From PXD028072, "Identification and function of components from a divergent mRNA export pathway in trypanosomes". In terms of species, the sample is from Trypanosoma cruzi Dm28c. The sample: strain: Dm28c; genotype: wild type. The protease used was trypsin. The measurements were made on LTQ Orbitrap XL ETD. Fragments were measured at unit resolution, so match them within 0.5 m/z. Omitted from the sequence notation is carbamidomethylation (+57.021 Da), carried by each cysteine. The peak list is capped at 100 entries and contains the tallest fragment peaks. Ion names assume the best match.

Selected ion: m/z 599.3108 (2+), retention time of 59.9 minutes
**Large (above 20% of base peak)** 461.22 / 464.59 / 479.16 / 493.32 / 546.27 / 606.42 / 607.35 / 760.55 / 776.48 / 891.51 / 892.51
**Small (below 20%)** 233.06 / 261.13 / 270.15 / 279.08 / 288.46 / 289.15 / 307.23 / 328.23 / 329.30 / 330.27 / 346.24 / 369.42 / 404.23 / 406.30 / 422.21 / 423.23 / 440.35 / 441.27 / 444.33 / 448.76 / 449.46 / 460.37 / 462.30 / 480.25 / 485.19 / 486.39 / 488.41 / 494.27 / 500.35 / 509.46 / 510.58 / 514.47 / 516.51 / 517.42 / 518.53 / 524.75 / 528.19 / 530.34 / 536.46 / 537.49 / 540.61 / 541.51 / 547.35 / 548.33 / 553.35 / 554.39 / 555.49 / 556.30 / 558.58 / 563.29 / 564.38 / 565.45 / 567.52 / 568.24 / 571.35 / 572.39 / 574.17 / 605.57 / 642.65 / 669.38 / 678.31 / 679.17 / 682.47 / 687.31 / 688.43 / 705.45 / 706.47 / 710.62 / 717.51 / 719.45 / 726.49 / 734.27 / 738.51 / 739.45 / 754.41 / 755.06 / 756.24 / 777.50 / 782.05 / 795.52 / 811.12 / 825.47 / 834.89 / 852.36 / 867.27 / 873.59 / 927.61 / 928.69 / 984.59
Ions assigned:
279.08: a2
289.15: b2-H2O
307.23: b2
328.23: y3-H2O
346.24: y3
404.23: b3-H2O
422.21: b3
423.23: b3 M+1
461.22: b4-H2O
462.30: b4-H2O M+1
479.16: b4
480.25: b4 M+1
493.32: y4
494.27: y4 M+1
606.42: y5
607.35: y5 M+1
687.31: b6-H2O
688.43: b6-H2O M+1
705.45: b6
706.47: b6 M+1
719.45: y6
776.48: y7
777.50: y7 M+1
852.36: b7
891.51: y8
892.51: y8 M+1
Shortlist:
#1 [Acetyl]-TYDGIIFQAK | 75%
#2 something unlisted | 25%
Observed mass: 1196.607 Da